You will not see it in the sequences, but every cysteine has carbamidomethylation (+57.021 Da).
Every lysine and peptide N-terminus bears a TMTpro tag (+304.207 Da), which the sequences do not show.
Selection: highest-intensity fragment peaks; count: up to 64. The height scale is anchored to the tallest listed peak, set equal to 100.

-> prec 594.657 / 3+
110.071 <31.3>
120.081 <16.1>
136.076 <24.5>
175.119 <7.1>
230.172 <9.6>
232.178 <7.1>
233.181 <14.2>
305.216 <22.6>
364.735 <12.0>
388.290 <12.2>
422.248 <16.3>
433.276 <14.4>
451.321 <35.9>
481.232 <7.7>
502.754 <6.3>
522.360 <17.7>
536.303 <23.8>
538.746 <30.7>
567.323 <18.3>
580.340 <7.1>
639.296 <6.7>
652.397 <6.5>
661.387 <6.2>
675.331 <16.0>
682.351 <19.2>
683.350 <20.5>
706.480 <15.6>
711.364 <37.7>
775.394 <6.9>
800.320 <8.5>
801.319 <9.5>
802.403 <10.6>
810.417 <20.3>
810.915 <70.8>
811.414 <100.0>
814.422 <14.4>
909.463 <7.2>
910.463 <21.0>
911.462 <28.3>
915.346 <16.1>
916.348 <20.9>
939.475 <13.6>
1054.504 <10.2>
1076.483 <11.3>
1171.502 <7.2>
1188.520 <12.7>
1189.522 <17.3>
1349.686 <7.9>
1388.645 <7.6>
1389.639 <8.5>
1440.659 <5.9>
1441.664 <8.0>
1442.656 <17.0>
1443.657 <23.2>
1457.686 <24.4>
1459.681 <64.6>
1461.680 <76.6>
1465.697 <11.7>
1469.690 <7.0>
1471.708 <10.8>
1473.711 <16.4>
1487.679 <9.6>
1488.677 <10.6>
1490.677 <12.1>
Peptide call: QYDIDDAIAK, carrying a sodium ion in place of a proton (+21.982 Da) at an undetermined site - 90%
Source protein: Plectin (PLEC, Q15149)
Fragment assignments: imm Y = 136.076; cleaved tag = 305.216; y5++ = 422.248; b1 = 433.276; y1 = 451.321; y2 = 522.360; y7++ = 536.303; y4 = 706.480; b3 = 711.364; b5 = 939.475; b6 = 1076.483; y9 = 1349.686

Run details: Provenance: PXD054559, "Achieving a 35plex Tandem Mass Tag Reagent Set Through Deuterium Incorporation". Derived from Homo sapiens. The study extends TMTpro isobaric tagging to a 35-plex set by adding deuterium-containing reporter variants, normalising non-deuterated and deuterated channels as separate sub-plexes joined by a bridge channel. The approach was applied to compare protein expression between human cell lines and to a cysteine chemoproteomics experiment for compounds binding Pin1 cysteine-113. The proteins underwent trypsin digestion. Note that fragmentation was by HCD.